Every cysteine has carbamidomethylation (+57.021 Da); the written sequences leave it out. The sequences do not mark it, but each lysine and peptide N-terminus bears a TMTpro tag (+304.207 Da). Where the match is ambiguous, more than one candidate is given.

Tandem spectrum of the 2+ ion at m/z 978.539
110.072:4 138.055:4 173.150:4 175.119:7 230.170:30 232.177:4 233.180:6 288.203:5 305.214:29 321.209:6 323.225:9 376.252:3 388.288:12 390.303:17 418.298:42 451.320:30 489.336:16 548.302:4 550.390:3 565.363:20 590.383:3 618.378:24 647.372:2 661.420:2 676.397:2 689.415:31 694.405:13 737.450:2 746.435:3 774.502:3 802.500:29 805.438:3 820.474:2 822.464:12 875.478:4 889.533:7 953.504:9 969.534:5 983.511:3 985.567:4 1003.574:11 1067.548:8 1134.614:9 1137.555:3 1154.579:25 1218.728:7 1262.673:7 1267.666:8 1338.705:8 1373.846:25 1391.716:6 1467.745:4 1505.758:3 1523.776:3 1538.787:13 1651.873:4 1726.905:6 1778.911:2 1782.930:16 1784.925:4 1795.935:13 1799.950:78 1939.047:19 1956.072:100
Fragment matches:
1956.07  precursor
418.30  b1
689.42  b4
451.32  y1
305.21  cleaved tag
802.50  b5
1154.58  y7
618.38  b3
565.36  y2
390.30  a1
489.34  b2
694.41  y3
1538.79  y11
822.46  y4
1003.57  b7
953.50  y5
1134.61  b8
1067.55  y6
1338.71  y9
1267.67  y8
889.53  b6
1262.67  b9
1391.72  b10
969.53  precursor-H2O++
1467.75  y10
985.57  b7-H2O
805.44  y4-NH3
1505.76  b11
774.50  a5
590.38  a3
1137.56  y7-NH3
661.42  a4
676.40  y3-H2O
Putative IDs:
  IAEAISNMQENK (99%)
Mods: only the fixed ones; Formula: C71[13C]14H144N18[15N]4O27S; Theoretical neutral mass: 1955.0643 Da; Share of listed intensity explained: 64%; Bonds covered: 11 of 11; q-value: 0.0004; Residues the ladder does not order: none

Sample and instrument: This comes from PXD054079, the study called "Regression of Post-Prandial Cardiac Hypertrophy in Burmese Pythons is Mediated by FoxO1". The sample material stems from Python bivittatus. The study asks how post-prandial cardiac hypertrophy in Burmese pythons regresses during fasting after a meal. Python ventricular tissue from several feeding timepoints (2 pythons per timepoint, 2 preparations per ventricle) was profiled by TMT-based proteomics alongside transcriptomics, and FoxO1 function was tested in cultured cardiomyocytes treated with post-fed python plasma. Experimental condition: material: heart ventricle tissue; mixed: pooled feeding timepoints (TMT multiplex). enzyme=trypsin. Data were collected on Q Exactive HF-X. Fragment m/z values are singly charged equivalents where a charge could be assigned, and as recorded otherwise.